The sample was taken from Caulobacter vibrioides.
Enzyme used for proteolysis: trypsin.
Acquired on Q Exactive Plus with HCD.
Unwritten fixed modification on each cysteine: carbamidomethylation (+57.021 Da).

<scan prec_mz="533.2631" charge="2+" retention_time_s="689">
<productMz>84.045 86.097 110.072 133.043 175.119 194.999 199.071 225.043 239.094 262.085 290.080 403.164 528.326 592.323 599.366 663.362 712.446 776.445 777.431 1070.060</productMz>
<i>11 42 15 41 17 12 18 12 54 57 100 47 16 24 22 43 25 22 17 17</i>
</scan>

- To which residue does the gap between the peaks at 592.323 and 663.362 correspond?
  The distance between the peaks is 71.039, which fits the residue mass of alanine (A), 71.037.

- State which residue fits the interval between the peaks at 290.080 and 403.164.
  Observed difference: 113.084. Matching residue: leucine or isoleucine (L/I). Residue mass: 113.084.

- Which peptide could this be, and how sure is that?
  CELAAAM[Oxidation]KR, probability 0.99

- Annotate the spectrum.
  84.045 is imm E-18 | 86.097 is imm L/I | 133.043 is a1 | 175.119 is y1 | 262.085 is a2 | 290.080 is b2 | 403.164 is b3 | 528.326 is y5-64 | 592.323 is y5 | 599.366 is y6-64 | 663.362 is y6 | 712.446 is y7-64 | 776.445 is y7

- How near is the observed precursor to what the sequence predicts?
  The deviation from the calculated m/z of 533.2626 is +0.9 ppm.

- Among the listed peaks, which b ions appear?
  b2 and b3.

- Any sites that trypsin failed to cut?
  1 (after K8).